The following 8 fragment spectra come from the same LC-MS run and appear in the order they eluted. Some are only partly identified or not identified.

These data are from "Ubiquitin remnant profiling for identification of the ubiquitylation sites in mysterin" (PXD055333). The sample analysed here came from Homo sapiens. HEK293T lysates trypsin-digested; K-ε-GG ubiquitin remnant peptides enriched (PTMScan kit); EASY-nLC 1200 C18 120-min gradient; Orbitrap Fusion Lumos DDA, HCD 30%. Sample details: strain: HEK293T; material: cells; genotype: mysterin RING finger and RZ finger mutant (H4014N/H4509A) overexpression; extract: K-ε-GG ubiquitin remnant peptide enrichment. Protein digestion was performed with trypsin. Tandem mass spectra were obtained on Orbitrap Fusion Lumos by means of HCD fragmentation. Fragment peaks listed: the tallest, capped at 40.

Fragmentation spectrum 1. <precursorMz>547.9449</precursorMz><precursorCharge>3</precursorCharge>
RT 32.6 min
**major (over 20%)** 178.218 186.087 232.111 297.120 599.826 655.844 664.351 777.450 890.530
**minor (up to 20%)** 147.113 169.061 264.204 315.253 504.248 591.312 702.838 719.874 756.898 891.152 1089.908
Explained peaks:
147.113 → y_1
169.061 → b_2-H2O
186.087 → int GQ
297.120 → b_3-H2O
591.312 → y_10-NH3²⁺
599.826 → y_10²⁺
655.844 → y_11-NH3²⁺
664.351 → y_11²⁺
719.874 → y_12-NH3²⁺
756.898 → y_13²⁺
777.450 → y_6
890.530 → y_7
Peptide matches:
* EGQENGHITTK[+114.0429]SVK (0.90)
Calculated mass: 1640.8118 Da; Intensity explained: 57%; Organism: Homo sapiens

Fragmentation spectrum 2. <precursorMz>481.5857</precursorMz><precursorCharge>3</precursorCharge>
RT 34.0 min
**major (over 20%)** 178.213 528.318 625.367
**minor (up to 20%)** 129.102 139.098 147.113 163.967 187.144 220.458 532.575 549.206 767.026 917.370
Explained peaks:
129.102 → y_1-H2O
147.113 → y_1
528.318 → y_5
625.367 → y_6
Peptide matches:
* MNKDSK[+114.0429]PPGNLK (0.60)
* MNK[+114.0429]DSKPPGNLK (0.30)
Organism: Homo sapiens

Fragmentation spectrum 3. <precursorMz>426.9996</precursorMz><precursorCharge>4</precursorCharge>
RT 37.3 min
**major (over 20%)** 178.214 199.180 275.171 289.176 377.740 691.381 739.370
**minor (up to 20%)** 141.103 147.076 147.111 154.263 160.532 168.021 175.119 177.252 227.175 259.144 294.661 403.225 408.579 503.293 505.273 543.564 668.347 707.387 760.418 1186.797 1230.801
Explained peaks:
147.076 → y_1
199.180 → a_2
227.175 → b_2
275.171 → y_2
403.225 → y_3
691.381 → y_11²⁺
707.387 → b_12-NH3²⁺
760.418 → y_6
Peptide matches:
* LLPPK[+114.0429]NPATKQQKQ (0.60)
* LLPPKNPATK[+114.0429]QQKQ (0.30)
Organism: Homo sapiens

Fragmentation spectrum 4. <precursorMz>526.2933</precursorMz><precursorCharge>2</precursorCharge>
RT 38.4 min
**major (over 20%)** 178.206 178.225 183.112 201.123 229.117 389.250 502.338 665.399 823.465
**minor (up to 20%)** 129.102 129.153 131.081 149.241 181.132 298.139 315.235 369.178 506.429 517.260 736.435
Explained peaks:
129.102 → y_1-H2O
201.123 → a_2
229.117 → b_2
298.139 → b_3-H2O
369.178 → b_4-H2O
389.250 → y_2
502.338 → y_3
665.399 → y_4
736.435 → y_5
823.465 → y_6
Peptide matches:
* EVSAYIK[+114.0429]K (0.90)
* EVSAYIKK[+114.0429] (0.05)
Calculated mass: 1050.5710 Da; Intensity explained: 65%; Organism: Homo sapiens

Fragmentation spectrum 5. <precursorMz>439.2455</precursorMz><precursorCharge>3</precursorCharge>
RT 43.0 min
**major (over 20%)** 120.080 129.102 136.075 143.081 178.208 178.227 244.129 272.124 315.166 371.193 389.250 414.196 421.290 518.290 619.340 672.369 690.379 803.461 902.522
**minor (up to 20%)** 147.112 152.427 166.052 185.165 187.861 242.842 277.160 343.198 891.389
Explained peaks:
129.102 → y_1-H2O
147.112 → y_1
414.196 → b_4
672.369 → y_5-H2O
690.379 → y_5
803.461 → y_6
902.522 → y_7
Peptide matches:
* LNADVLK[+114.0429]TAEK (0.85)
Calculated mass: 1314.7143 Da; Intensity explained: 33%; Organism: Homo sapiens

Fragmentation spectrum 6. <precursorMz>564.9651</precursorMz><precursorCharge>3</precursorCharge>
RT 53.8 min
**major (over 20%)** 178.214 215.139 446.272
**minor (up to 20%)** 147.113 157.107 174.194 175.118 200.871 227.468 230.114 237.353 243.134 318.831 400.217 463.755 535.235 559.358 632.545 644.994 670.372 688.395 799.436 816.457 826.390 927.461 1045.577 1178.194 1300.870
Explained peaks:
147.113 → y_1
215.139 → a_2
230.114 → int TQ
243.134 → b_2
400.217 → y_6-NH3²⁺
446.272 → y_3
463.755 → y_7-H2O²⁺
535.235 → b_4
559.358 → y_4
688.395 → y_5
799.436 → y_6-NH3
816.457 → y_6
Peptide matches:
* LEEYLTQQEIGK[+114.0429]K (0.99)
Calculated mass: 1691.8730 Da; Intensity explained: 43%; Organism: Homo sapiens

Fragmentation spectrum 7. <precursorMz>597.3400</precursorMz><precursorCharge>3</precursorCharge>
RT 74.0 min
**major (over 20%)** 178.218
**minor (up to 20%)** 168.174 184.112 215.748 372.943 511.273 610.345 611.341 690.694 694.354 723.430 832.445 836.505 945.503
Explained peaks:
511.273 → y_4
610.345 → y_5
723.430 → y_6
836.505 → y_7
Peptide matches:
* NK[+114.0429]GQDLLALIVAQHR (0.90)
Calculated mass: 1788.9959 Da; Intensity explained: 22%; Organism: Homo sapiens

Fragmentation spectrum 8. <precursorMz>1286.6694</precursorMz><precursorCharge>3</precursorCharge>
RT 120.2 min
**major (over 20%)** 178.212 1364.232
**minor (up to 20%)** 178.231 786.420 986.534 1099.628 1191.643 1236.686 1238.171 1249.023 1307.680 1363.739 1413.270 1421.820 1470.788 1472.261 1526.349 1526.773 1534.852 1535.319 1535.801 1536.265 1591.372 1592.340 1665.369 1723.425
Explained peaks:
786.420 → y_7
986.534 → y_9
1099.628 → y_10
1236.686 → y_11
1363.739 → y_24²⁺
1364.232 → y_24²⁺ isotope
1413.270 → y_25²⁺
1470.788 → y_26²⁺
1591.372 → y_28²⁺
Peptide matches:
* VVSEDFLQDVSASTK[+114.0429]SLQELFLAHILSPWGAEVK (0.60)